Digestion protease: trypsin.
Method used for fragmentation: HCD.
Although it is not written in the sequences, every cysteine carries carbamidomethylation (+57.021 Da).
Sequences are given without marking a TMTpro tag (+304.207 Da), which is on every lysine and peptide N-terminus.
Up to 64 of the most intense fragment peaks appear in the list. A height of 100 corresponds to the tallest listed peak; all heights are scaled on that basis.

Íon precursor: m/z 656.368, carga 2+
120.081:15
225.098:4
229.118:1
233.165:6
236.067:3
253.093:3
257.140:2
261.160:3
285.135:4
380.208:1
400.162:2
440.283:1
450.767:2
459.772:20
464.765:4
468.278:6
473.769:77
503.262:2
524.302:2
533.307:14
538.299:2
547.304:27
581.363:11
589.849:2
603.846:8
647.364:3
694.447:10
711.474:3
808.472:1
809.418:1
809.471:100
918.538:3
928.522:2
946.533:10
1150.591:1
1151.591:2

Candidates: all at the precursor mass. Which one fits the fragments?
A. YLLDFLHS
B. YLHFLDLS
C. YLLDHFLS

C. Ion matches (b and y): 6 for A, 4 for B and 9 for C.

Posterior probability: 0.99
Peak assignments: b4 = 809.471 | b5²⁺ = 473.769 | b6²⁺ = 547.304 | imm F = 120.081 | b2 = 581.363 | b3 = 694.447 | b5 = 946.533 | b7²⁺ = 603.846 | b1 = 468.278 | int. FL-CO = 233.165 | int. DH-CO = 225.098 | b5-H2O²⁺ = 464.765 | int. HF = 285.135 | precursor-H2O²⁺ = 647.364 | int. FL = 261.160 | a5 = 918.538 | int. DH = 253.093 | int. HF-CO = 257.140 | b5-H2O = 928.522 | y4 = 503.262 | b6-H2O²⁺ = 538.299 | int. DHF = 400.162 | int. LD = 229.118 | a1 = 440.283